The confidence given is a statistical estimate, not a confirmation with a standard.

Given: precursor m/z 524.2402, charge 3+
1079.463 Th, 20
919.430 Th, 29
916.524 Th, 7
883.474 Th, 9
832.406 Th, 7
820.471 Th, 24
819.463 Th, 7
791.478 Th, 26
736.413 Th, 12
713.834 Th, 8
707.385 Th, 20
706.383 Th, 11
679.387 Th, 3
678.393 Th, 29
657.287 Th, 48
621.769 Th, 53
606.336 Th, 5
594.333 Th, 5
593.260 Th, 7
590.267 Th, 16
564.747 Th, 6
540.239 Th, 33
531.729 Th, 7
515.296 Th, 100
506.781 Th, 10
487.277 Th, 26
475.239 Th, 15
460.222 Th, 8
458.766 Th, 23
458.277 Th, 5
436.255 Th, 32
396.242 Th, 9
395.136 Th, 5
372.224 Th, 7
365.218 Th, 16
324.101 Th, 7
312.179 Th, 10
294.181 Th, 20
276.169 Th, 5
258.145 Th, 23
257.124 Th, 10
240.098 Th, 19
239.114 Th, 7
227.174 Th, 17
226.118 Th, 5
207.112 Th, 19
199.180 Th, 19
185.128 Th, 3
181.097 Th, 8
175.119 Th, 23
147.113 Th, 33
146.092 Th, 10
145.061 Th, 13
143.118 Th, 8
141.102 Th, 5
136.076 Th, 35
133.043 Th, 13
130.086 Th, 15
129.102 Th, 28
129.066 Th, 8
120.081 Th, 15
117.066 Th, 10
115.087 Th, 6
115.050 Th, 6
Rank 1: SGLAYC(cam)SK(gg)DYHR
How sure: confident, 99%
Formula: C66H99N21O22S | Error: -0.4 ppm | Share of listed intensity explained: 36% | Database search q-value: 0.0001 | Protein match: Leupaxin (Lpxn, Q99N69) | Residues: 194-205 | Observed mass: 1569.699 Da | Order taken from the database: S1-G2
Peak annotations:
1079.463 Th, 20 y7
919.430 Th, 29 y6
916.524 Th, 7 n/a
883.474 Th, 9 n/a
832.406 Th, 7 y5
820.471 Th, 24 n/a
819.463 Th, 7 n/a
791.478 Th, 26 n/a
736.413 Th, 12 n/a
713.834 Th, 8 y10 2+
707.385 Th, 20 n/a
706.383 Th, 11 n/a
679.387 Th, 3 n/a
678.393 Th, 29 n/a
657.287 Th, 48 y9 2+
621.769 Th, 53 y8 2+
606.336 Th, 5 n/a
594.333 Th, 5 n/a
593.260 Th, 7 n/a
590.267 Th, 16 y4
564.747 Th, 6 n/a
540.239 Th, 33 y7 2+
531.729 Th, 7 y7-NH3 2+
515.296 Th, 100 n/a
506.781 Th, 10 n/a
487.277 Th, 26 n/a
475.239 Th, 15 y3
460.222 Th, 8 y6 2+
458.766 Th, 23 n/a
458.277 Th, 5 n/a
436.255 Th, 32 n/a
396.242 Th, 9 n/a
395.136 Th, 5 internal-AYC(cam)
372.224 Th, 7 n/a
365.218 Th, 16 n/a
324.101 Th, 7 n/a
312.179 Th, 10 y2
294.181 Th, 20 n/a
276.169 Th, 5 n/a
258.145 Th, 23 b3
257.124 Th, 10 n/a
240.098 Th, 19 n/a
239.114 Th, 7 n/a
227.174 Th, 17 n/a
226.118 Th, 5 n/a
207.112 Th, 19 n/a
199.180 Th, 19 n/a
185.128 Th, 3 n/a
181.097 Th, 8 n/a
175.119 Th, 23 y1
147.113 Th, 33 n/a
146.092 Th, 10 n/a
145.061 Th, 13 b2
143.118 Th, 8 n/a
141.102 Th, 5 n/a
136.076 Th, 35 Imm-Y
133.043 Th, 13 Imm-C(cam)
130.086 Th, 15 n/a
129.102 Th, 28 n/a
129.066 Th, 8 n/a
120.081 Th, 15 n/a
117.066 Th, 10 a2
115.087 Th, 6 n/a
115.050 Th, 6 n/a

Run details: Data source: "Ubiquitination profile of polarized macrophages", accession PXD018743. Sample source (organism): Mus musculus. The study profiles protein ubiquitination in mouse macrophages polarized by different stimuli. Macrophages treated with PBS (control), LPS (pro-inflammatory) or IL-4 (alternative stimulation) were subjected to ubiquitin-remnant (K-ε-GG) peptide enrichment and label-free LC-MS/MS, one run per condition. The sample: material: macrophages; treatment: lipopolysaccharide; extract: K-ε-GG ubiquitin remnant peptide enrichment. Enzyme: trypsin. The instrument in this experiment was Q Exactive; ions were fragmented by HCD.